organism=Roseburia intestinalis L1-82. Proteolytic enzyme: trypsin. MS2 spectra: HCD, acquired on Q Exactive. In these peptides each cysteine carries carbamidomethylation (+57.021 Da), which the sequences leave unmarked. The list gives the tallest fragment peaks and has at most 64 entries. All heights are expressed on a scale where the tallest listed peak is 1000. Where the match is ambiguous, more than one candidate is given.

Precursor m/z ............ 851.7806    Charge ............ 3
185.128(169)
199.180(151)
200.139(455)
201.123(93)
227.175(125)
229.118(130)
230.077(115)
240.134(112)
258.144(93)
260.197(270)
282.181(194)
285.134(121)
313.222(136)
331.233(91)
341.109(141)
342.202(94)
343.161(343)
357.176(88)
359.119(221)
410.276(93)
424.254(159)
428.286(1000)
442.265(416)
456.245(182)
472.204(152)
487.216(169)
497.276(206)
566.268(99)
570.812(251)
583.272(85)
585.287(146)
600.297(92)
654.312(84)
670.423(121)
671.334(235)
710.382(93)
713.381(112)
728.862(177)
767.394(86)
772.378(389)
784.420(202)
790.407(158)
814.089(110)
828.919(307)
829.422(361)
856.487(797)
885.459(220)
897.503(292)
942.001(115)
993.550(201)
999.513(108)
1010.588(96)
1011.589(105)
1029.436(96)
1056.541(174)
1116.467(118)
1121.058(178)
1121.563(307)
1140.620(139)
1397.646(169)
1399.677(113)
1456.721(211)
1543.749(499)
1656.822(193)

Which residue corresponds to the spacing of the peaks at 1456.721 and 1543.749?
Subtraction gives 87.028, which matches the residue mass of serine (S) (87.032).

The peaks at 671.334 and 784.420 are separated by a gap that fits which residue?
The gap equals 113.086 and corresponds to leucine or isoleucine (L/I), which has a residue mass of 113.084.

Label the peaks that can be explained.
260.20 = y2; 331.23 = y3; 428.29 = y4; 670.42 = y6; 856.49 = y8; 993.55 = y9; 497.28 = y9^2; 1140.62 = y10; 570.81 = y10^2; 1456.72 = y14; 728.86 = y14^2; 1543.75 = y15; 772.38 = y15^2; 1656.82 = y16; 828.92 = y16^2; 885.46 = y17^2; 942.00 = y18^2; 999.51 = y19^2; 1056.54 = y20^2; 1121.06 = y21^2; 790.41 = y22^3; 814.09 = y23^3; 185.13 = b2; 313.22 = b3; 442.27 = b4; 671.33 = b6; 784.42 = b7; 897.50 = b8; 1010.59 = b9; 410.28 = y4-18; 424.25 = b4-18; 654.31 = b6-17; 767.39 = b7-17; 199.18 = internal LL-28; 200.14 = internal AK; 201.12 = internal IS; 227.18 = internal LL; 229.12 = internal DL; 230.08 = internal ND; 240.13 = internal KE-18; 258.14 = internal KE; 282.18 = internal PAI; 285.13 = internal FH; 341.11 = internal END-18; 342.20 = internal DLL; 343.16 = internal NDL; 359.12 = internal END; 456.25 = internal NDLL; 472.20 = internal ENDL; 487.22 = internal KEND; 829.42 = y16^2 iso1; 1011.59 = b9 iso1; 1121.56 = y21^2 iso1

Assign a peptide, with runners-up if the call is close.
IAKENDLLISGGSDFHGENKPAIK (secure)